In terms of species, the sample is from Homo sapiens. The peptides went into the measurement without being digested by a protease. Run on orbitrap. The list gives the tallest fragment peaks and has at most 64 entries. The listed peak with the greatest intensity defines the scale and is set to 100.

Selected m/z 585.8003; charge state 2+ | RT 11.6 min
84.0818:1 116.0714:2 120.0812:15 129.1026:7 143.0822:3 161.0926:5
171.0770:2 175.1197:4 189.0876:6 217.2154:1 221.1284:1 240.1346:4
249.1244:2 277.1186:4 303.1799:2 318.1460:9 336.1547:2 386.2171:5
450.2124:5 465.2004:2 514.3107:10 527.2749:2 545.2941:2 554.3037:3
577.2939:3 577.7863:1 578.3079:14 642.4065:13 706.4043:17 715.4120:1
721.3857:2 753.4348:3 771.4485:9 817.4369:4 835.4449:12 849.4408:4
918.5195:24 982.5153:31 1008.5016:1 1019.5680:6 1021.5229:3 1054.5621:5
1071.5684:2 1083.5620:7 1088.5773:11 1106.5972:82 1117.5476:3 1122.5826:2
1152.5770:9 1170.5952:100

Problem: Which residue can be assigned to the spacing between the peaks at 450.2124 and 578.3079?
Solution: The interval measures 128.0955 and matches lysine (K), residue mass 128.0950.

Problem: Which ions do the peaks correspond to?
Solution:
K-NH3 immonium 84.0818
F immonium 120.0812
a2 161.0926
b2-H2O 171.0770
y1 175.1197
b2 189.0876
y2 303.1799
b3-H2O 318.1460
b3 336.1547
y3-CH4SO 386.2171
y3 450.2124
b4 465.2004
y4-CH4SO 514.3107
precursor-NH3^2+ 577.2939
y4 578.3079
y5-CH4SO 642.4065
y5 706.4043
b6 721.3857
y6-CH4SO 771.4485
y6-H2O 817.4369
y6 835.4449
y7-CH4SO 918.5195
y7 982.5153
y8-CH4SO 1019.5680
y8 1083.5620
precursor 1170.5952

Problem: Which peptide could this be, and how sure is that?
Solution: STFEKKM[Oxidation]QR (prob. 99%)